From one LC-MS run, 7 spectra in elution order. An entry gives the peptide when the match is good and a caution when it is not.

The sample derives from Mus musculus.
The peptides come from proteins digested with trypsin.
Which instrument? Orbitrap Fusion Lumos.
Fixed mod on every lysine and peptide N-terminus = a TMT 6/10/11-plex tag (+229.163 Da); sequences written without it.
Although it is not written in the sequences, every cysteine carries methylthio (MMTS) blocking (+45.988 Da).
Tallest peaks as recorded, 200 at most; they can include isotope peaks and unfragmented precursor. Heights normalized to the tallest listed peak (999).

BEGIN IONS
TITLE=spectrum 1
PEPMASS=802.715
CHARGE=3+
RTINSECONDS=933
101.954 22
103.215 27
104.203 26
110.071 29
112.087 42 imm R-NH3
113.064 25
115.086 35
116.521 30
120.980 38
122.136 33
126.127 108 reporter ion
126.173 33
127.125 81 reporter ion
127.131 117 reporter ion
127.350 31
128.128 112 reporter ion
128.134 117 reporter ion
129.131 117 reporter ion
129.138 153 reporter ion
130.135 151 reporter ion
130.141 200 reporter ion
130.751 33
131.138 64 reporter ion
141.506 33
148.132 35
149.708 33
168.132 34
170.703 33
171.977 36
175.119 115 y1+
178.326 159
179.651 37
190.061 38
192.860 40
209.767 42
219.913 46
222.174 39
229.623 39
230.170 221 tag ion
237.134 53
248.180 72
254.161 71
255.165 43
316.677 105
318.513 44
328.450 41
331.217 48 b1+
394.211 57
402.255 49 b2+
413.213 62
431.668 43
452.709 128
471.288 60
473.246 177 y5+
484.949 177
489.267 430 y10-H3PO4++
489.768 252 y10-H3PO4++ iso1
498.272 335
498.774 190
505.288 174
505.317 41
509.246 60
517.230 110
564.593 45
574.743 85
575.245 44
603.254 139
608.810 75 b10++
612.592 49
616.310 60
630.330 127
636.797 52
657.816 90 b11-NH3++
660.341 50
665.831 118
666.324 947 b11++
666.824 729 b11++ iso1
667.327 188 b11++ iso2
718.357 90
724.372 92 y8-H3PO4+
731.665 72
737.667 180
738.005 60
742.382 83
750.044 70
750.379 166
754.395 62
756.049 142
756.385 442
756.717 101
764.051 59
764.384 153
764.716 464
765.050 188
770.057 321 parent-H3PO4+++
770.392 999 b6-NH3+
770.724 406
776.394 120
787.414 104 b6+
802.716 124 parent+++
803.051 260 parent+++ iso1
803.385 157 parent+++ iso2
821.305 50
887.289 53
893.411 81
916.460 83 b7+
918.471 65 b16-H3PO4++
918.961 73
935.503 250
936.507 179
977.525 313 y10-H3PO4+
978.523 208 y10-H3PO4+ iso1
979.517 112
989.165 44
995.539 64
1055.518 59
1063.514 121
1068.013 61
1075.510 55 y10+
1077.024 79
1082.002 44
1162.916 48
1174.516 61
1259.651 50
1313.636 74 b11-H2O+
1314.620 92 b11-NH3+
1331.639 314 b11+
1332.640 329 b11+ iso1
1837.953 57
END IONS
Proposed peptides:
  TAAGQEESGRDPRPAT[+79.9663]PSGGR, 90%
Mods: phosphorylation on T16; Elemental formula: C91[13C]4H158N32[15N]O38P; Stretches of unproven order: A3-E6, S8-R10, P12-T16, P17-G20

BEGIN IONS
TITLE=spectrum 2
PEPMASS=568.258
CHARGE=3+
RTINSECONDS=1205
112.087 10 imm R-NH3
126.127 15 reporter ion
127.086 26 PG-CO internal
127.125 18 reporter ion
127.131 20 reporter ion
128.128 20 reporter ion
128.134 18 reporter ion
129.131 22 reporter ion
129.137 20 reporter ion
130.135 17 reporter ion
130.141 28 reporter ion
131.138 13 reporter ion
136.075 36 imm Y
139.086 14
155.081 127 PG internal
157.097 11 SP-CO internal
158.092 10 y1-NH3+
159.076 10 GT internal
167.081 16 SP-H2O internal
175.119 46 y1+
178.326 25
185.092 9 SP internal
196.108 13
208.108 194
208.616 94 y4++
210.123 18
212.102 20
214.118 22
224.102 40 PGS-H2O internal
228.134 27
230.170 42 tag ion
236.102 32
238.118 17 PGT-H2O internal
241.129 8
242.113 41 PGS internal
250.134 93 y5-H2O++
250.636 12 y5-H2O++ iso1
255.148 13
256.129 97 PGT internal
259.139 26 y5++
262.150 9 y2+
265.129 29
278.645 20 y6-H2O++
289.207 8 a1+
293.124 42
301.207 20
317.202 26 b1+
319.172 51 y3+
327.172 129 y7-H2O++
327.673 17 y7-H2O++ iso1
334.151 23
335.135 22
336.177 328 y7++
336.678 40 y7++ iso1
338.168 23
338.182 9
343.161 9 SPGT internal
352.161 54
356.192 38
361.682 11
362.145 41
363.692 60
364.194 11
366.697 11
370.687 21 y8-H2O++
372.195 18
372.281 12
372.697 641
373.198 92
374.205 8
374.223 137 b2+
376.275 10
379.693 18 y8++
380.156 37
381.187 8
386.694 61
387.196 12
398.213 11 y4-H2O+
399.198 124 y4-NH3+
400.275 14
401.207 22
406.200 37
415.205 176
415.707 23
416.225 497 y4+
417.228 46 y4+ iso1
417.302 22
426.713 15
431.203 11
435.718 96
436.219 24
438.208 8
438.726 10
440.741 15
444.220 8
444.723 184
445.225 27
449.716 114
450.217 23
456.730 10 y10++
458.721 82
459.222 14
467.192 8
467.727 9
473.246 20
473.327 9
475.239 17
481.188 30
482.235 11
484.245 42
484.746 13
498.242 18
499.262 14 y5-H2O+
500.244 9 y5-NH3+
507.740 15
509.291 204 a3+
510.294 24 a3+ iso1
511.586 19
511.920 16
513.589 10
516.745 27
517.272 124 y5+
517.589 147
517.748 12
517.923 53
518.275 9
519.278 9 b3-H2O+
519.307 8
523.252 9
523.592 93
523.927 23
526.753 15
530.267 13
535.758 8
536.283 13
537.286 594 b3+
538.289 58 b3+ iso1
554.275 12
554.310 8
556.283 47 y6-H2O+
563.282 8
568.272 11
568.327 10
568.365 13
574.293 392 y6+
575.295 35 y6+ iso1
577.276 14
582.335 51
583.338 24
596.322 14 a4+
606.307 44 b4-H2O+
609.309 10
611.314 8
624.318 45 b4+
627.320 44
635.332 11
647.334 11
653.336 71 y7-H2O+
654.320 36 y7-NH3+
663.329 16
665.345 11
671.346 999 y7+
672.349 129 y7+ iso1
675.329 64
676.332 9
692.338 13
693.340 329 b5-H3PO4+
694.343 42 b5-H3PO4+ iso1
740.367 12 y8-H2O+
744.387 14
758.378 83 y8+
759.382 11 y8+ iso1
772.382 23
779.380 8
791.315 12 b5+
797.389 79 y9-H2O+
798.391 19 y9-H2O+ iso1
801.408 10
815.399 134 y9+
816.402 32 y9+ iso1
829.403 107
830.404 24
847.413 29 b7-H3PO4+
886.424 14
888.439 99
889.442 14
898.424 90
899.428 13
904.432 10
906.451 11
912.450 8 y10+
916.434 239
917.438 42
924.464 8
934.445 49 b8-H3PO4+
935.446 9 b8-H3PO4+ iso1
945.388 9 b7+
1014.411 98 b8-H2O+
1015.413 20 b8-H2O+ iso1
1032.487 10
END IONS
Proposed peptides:
  SGYSS[+79.9663]PGSPGTPGSR, 98%
Mods: phosphorylation on S5; Elemental formula: C65[13C]4H109N19[15N]O28P; Stretches of unproven order: none

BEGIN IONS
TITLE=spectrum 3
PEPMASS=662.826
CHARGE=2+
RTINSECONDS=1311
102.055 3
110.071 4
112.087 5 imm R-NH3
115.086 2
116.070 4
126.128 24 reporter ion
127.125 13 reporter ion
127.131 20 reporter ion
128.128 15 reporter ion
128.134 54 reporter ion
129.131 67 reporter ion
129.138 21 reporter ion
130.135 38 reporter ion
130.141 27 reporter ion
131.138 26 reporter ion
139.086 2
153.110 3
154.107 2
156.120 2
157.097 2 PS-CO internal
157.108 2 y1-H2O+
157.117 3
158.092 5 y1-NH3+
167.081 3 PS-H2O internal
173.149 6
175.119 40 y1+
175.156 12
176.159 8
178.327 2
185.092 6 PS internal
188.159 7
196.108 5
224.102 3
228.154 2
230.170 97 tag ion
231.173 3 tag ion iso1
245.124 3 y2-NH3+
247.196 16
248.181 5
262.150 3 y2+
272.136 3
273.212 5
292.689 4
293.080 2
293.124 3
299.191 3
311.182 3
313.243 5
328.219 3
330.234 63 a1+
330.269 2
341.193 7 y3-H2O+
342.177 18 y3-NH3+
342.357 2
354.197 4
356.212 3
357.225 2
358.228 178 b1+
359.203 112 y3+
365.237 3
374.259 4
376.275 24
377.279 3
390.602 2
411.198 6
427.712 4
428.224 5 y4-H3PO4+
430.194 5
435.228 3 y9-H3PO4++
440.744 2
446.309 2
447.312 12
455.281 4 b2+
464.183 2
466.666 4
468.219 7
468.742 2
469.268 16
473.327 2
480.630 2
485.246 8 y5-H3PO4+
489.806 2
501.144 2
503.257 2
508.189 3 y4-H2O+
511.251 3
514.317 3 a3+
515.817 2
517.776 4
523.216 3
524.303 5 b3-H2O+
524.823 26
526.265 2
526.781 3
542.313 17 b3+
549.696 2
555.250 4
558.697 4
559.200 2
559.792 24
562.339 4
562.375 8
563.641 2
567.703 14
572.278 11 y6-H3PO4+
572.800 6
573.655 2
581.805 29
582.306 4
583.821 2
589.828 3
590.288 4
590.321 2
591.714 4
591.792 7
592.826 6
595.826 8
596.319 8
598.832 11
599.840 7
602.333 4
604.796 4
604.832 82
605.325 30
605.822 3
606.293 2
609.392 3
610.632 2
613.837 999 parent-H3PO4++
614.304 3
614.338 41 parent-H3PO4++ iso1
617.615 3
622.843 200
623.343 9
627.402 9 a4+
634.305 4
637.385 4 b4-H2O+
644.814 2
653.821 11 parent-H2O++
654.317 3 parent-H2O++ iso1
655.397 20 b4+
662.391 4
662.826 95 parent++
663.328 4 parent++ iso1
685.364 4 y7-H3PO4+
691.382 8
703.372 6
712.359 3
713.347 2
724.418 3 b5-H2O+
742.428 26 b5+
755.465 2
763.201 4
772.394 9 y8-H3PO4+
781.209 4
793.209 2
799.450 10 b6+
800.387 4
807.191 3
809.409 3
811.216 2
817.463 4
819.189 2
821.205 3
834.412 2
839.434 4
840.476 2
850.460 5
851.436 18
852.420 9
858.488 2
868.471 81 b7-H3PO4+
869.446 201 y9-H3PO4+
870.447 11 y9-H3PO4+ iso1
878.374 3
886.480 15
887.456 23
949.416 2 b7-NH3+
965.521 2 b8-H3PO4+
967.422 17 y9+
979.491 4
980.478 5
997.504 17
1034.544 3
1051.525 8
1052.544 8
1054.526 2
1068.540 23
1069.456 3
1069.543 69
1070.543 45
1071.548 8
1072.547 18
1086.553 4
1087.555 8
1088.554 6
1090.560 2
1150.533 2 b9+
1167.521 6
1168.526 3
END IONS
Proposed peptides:
  QPSLSGS[+79.9663]PSR, 98%
Mods: phosphorylation on S7; Elemental formula: C49[13C]4H91N15[15N]O21P; Stretches of unproven order: none

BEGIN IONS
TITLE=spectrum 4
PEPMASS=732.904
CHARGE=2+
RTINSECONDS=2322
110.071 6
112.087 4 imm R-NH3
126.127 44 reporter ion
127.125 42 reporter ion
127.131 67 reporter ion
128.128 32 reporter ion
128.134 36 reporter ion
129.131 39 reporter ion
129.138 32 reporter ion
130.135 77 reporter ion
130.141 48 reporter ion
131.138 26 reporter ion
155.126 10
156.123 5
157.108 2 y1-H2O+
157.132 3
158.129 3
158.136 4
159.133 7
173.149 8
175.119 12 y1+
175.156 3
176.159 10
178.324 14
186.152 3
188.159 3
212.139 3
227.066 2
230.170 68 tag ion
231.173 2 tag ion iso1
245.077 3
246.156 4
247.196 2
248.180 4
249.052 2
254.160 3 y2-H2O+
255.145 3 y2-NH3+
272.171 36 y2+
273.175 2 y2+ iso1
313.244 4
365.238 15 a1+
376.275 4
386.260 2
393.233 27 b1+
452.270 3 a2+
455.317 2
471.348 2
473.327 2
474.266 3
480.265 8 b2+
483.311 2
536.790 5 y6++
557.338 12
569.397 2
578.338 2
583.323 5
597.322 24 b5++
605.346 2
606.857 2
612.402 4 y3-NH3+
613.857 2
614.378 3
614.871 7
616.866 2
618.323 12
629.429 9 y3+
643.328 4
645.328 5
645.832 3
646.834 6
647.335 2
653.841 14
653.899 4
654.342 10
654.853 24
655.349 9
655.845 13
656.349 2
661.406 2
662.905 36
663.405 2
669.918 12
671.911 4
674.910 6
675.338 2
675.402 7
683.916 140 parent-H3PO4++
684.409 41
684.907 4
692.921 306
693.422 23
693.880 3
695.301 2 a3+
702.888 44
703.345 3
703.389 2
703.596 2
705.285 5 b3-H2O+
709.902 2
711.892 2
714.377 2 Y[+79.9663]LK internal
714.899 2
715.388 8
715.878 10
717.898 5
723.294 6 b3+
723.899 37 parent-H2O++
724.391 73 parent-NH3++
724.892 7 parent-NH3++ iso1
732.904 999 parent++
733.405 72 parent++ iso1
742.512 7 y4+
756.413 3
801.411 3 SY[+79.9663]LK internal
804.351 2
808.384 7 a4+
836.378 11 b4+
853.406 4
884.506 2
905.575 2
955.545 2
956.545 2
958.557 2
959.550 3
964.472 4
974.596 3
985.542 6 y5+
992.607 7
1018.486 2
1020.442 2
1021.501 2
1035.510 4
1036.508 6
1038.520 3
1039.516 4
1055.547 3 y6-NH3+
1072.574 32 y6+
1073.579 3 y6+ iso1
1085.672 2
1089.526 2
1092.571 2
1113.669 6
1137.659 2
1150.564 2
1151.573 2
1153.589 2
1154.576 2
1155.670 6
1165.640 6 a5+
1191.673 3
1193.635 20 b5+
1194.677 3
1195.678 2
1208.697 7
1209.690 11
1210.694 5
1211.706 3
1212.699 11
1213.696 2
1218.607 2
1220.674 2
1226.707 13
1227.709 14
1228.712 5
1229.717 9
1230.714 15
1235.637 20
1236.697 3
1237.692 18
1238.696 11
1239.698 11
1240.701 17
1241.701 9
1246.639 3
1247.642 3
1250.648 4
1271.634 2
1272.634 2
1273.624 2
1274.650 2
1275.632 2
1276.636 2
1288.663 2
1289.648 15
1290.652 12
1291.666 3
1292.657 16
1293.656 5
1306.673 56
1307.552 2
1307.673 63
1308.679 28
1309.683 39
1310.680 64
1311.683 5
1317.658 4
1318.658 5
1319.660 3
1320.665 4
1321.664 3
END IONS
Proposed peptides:
  YSY[+79.9663]LKPR, 99%
Mods: phosphorylation on Y3; Elemental formula: C60[13C]8H108N13[15N]2O18P; Stretches of unproven order: none

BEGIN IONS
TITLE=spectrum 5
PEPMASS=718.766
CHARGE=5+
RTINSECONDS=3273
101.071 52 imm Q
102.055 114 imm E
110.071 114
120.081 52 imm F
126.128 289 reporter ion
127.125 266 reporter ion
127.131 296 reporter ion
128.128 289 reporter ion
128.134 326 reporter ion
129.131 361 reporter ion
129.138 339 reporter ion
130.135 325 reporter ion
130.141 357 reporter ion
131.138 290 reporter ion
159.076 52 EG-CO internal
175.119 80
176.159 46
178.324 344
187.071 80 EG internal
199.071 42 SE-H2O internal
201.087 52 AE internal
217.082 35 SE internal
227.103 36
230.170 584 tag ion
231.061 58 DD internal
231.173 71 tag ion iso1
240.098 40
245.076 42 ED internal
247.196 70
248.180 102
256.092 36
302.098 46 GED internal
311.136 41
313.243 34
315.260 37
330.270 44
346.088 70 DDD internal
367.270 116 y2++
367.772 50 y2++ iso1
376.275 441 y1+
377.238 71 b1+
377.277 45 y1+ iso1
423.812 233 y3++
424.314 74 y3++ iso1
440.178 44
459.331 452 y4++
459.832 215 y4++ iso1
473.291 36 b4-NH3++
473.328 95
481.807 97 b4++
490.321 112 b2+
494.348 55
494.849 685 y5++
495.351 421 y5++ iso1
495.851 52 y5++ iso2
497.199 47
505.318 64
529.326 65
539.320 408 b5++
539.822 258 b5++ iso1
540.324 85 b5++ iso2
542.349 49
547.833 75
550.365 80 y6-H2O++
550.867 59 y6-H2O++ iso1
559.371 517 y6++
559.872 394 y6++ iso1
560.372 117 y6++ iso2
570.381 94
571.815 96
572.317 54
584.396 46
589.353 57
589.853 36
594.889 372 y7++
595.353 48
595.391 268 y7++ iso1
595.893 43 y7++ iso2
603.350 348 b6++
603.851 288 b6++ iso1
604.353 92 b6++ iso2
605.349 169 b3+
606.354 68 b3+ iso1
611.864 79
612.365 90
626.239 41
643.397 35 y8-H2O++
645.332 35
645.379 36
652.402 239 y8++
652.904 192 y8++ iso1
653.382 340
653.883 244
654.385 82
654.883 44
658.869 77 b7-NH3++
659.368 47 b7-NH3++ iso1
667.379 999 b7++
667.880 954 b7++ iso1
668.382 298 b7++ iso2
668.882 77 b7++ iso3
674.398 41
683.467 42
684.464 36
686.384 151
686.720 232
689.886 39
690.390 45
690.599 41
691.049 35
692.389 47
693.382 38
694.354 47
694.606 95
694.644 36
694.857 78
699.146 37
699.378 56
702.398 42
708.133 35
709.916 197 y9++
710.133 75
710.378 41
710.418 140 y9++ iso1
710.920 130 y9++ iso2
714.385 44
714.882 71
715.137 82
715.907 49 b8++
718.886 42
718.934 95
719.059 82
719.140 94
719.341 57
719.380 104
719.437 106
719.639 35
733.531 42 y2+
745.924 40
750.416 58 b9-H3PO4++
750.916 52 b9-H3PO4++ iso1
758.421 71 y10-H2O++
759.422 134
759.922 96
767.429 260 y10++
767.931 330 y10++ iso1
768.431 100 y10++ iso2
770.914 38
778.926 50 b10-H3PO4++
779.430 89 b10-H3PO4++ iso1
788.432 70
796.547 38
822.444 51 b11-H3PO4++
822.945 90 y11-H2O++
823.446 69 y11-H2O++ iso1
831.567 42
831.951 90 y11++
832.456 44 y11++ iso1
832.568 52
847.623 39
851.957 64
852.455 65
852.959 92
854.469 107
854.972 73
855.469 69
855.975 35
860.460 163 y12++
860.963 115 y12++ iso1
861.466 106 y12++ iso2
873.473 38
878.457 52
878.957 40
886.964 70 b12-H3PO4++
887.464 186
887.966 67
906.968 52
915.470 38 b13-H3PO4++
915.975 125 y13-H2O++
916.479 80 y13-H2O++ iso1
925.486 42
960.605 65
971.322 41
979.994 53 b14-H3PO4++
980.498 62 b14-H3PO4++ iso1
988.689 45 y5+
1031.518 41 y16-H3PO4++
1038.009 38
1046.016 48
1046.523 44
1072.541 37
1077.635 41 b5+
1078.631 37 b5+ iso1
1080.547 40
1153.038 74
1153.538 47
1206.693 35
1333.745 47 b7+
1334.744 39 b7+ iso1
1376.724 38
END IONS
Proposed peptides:
  FIDKDQQPS[+79.9663]GSEGEDDDAEAALKK, 75%
  FIDKDQQPSGS[+79.9663]EGEDDDAEAALKK, 25%

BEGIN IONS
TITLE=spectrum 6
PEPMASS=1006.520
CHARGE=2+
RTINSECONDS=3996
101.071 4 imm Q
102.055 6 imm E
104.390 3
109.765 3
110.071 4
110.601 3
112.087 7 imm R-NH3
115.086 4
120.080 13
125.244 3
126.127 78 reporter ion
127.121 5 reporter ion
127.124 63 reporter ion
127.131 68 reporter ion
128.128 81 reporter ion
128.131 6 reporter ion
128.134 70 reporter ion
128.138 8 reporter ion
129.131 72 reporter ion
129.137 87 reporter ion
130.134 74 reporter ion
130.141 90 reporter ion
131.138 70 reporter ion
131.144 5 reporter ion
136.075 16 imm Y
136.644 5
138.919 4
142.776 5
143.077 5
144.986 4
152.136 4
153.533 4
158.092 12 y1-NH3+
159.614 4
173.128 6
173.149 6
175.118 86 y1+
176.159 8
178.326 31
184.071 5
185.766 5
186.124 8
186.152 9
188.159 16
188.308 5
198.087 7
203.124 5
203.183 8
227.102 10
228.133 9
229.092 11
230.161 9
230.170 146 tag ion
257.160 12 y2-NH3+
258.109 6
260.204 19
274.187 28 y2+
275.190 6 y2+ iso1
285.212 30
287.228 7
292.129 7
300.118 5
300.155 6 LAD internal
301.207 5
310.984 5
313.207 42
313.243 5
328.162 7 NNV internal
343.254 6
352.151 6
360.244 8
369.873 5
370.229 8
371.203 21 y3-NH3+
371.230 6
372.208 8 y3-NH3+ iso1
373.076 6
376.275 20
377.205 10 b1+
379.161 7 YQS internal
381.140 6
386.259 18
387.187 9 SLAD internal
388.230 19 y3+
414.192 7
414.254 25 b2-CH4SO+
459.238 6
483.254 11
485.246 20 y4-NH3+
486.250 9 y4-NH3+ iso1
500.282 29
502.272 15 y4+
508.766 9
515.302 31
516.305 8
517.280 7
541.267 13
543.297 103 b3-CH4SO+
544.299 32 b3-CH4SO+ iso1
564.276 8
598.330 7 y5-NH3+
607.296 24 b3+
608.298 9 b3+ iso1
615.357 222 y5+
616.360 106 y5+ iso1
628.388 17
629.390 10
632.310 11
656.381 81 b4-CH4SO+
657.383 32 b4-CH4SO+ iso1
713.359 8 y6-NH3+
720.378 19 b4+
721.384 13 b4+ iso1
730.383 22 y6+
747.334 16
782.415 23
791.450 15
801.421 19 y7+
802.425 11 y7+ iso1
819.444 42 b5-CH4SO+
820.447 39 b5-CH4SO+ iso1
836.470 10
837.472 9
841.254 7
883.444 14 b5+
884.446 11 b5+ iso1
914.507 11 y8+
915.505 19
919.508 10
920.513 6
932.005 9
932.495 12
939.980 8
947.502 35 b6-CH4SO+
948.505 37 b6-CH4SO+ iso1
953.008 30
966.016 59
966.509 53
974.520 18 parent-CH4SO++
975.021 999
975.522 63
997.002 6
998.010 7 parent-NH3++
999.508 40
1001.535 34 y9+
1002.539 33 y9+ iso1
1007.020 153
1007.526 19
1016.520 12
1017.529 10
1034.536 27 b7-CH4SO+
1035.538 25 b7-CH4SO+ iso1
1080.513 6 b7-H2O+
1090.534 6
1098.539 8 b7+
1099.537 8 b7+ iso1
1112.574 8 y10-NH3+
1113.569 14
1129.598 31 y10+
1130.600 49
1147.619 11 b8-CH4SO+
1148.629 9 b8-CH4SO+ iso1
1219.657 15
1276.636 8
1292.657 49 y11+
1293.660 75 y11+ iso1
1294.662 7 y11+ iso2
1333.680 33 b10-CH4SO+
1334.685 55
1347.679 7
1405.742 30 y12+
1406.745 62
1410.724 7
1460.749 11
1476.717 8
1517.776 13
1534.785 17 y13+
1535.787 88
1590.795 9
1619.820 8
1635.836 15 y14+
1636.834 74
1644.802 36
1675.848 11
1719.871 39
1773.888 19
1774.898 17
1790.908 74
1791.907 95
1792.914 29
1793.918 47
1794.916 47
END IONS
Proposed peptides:
  M[+15.9949]TELYQSLADLNNVR, 99%
Mods: oxidation on M1; Elemental formula: C83[13C]4H143N22[15N]O29S; Stretches of unproven order: none

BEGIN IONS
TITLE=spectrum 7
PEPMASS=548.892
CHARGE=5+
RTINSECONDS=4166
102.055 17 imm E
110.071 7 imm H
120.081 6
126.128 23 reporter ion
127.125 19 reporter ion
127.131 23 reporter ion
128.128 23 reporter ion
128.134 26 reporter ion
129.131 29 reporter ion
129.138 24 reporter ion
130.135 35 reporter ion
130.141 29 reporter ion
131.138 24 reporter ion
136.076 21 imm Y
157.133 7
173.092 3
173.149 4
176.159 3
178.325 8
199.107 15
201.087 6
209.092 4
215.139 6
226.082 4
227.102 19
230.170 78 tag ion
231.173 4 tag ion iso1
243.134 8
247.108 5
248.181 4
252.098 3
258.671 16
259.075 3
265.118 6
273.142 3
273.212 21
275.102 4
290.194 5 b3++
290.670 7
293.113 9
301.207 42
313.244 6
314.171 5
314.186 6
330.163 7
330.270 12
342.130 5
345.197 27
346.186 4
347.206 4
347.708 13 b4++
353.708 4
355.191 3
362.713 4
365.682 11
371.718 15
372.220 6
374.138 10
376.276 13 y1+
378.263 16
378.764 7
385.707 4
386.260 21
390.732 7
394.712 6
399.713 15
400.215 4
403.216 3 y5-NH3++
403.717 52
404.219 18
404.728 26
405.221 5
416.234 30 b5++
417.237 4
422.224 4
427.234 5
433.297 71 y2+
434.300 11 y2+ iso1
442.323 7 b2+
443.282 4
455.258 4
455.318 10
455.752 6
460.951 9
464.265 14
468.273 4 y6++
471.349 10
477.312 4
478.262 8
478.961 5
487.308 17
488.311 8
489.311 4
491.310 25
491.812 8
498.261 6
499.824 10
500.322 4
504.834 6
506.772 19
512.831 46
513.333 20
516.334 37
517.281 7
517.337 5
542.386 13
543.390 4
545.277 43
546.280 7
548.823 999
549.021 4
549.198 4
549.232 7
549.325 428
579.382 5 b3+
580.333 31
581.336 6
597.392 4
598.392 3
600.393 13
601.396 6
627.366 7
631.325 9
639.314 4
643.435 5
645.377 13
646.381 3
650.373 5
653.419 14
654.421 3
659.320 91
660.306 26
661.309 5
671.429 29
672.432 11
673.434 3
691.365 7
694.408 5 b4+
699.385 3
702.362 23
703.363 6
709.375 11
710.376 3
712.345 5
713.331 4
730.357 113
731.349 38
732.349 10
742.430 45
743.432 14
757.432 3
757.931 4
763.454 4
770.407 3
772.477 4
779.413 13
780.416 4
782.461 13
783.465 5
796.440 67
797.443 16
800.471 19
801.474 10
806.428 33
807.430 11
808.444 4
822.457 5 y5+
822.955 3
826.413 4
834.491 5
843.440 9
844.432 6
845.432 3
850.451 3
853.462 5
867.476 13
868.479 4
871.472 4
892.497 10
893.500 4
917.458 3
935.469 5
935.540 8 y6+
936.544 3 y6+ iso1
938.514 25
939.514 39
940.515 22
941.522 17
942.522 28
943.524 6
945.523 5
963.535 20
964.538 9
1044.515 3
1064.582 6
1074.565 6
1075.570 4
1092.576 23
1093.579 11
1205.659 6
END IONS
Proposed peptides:
  VLHDHIAY[+79.9663]RYEVLEM[+15.9949]IGK, 45%
  VLHDHIAYRY[+79.9663]EVLEM[+15.9949]IGK, 45%